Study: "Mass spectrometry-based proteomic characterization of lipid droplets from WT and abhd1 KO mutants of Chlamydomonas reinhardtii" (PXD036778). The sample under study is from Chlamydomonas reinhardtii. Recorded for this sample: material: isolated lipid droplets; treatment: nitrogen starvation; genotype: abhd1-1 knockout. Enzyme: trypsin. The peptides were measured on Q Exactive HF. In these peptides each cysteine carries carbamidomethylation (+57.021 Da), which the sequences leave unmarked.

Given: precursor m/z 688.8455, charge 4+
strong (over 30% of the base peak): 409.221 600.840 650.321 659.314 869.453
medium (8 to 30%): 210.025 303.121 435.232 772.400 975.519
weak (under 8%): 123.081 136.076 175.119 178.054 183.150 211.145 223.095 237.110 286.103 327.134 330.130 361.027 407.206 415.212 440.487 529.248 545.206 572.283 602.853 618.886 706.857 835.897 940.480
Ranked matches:
1. KAHEYVEQSQVIEEAAAPLSAYYR (good)
Modified residues: none | Chemical formula: C123H186N32O40 | Calculated monoisotopic mass: 2751.3504 Da | Matched intensity: 55% | Bond coverage: 8 of 23 | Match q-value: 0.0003 | Observed mass: 2751.353 Da
Assignments:
m/z 136.076: imm. Y
m/z 175.119: y1
m/z 183.150: PL-CO internal
m/z 211.145: PL internal
m/z 327.134: YY internal
m/z 330.130: EEA internal
m/z 435.232: y7 2+
m/z 572.283: y4
m/z 650.321: b11 2+
m/z 659.314: y5
m/z 706.857: b12 2+
m/z 772.400: y6
m/z 835.897: b14 2+
m/z 869.453: y7